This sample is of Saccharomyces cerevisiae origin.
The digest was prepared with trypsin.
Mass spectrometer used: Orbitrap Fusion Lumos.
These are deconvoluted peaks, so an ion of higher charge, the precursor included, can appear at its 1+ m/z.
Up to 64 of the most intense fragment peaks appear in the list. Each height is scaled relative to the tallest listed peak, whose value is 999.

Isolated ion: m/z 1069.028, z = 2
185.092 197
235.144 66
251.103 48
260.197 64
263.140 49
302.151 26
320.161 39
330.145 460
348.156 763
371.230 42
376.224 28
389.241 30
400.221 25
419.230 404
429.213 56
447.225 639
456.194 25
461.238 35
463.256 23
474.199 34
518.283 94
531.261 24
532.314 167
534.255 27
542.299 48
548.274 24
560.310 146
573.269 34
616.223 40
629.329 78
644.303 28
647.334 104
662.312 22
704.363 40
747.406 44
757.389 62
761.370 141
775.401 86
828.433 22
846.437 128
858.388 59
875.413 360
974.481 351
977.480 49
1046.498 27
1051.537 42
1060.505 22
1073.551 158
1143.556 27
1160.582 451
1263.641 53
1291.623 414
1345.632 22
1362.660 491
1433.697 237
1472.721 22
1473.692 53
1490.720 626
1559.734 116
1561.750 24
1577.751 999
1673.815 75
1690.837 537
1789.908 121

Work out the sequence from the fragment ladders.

The precursor m/z of 1069.028 at charge 2+ translates to a neutral mass of 2136.041 Da.

We read the y series from the C-terminus, starting from water plus a proton (19.018):
y2 260.197: +241.179 = maybe K + L/I; order not shown
y3 389.241: +129.044 = E
y4 518.283: +129.042 = E
y6 761.370: +243.087 = maybe D + Q, or E + N, or G + W; order not shown
y7 875.413: +114.043 = N
y8 974.481: +99.068 = V
y9 1073.551: +99.070 = V
y10 1160.582: +87.031 = S
y11 1291.623: +131.041 = M
y12 1362.660: +71.037 = A
y13 1433.697: +71.037 = A
y15 1577.751: +144.054 = maybe G + S; order not shown
y16 1690.837: +113.086 = L/I
y17 1789.908: +99.071 = V
Last y ion to whole peptide (MH+): 347.14 = an unread stretch

Reading from the N-terminal end, the b series starts at a proton (1.007):
b2 185.092: +184.085 = maybe P + S; order not shown
b3 348.156: +163.064 = Y
b4 447.225: +99.069 = V
b5 560.310: +113.085 = L/I
b7 704.363: +144.053 = maybe G + S; order not shown
b8 775.401: +71.038 = A
b9 846.437: +71.036 = A
b10 977.480: +131.043 = M

What the steps support is [184.085 Da]YVL[144.053 Da]AAMSVVN[243.087 Da]EE[241.179 Da]; they leave the rest open. Any L could be I.

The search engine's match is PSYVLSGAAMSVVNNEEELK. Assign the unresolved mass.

PS accounts for the 184.085 gap (calc. 184.085).
SG accounts for the 144.053 gap (calc. 144.053).
NE accounts for the 243.087 gap (calc. 243.086).
LK accounts for the 241.179 gap (calc. 241.179).
Calculated mass 2136.041 Da; observed 2136.041 Da.

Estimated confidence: 0.98
Peak assignments: 260.197 is y2 | 389.241 is y3 | 518.283 is y4 | 761.370 is y6 | 875.413 is y7 | 974.481 is y8 | 1073.551 is y9 | 1160.582 is y10 | 1291.623 is y11 | 1362.660 is y12 | 1433.697 is y13 | 1577.751 is y15 | 1690.837 is y16 | 1789.908 is y17 | 185.092 is b2 | 348.156 is b3 | 447.225 is b4 | 560.310 is b5 | 704.363 is b7 | 775.401 is b8 | 846.437 is b9 | 977.480 is b10 | 371.230 is y3-H2O | 858.388 is y7-NH3 | 1143.556 is y10-NH3 | 1345.632 is y12-NH3 | 1559.734 is y15-H2O | 1673.815 is y16-NH3 | 330.145 is b3-H2O | 429.213 is b4-H2O | 542.299 is b5-H2O | 629.329 is b6-H2O | 757.389 is b8-H2O | 828.433 is b9-H2O | 1046.498 is b11-H2O | 1472.721 is b15-H2O | 320.161 is a3 | 419.230 is a4 | 532.314 is a5 | 747.406 is a8 | 235.144 is YV-CO internal | 251.103 is SY internal | 263.140 is YV internal | 376.224 is YVL internal | 400.221 is SVVN internal | 463.256 is SYVL internal